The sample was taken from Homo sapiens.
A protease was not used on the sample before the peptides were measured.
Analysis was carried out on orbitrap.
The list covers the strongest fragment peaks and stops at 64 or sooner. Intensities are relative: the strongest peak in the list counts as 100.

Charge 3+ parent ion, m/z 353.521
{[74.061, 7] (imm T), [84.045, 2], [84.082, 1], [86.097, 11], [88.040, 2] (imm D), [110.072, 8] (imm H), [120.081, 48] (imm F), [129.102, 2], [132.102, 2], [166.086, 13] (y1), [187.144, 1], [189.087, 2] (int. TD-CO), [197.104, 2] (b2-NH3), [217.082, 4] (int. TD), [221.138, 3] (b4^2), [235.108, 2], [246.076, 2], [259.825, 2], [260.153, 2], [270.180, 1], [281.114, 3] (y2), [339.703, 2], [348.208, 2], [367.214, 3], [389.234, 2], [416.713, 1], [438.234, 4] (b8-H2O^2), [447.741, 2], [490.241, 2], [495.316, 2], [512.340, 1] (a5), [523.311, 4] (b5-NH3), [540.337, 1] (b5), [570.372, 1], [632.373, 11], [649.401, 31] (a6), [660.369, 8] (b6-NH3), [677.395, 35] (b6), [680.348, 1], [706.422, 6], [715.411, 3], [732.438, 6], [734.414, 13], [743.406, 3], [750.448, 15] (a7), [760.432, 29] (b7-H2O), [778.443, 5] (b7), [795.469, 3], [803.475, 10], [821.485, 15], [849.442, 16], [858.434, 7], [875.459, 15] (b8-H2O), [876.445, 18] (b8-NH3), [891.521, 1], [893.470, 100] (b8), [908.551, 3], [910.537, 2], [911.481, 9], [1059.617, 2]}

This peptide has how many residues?
9 residues long.

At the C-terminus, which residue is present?
It is phenylalanine (F).

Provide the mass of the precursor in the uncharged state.
It comes to 1057.541 Da, via (m/z − 1.00728) × 3.

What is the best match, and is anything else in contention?
GRARVHTDF - 0.99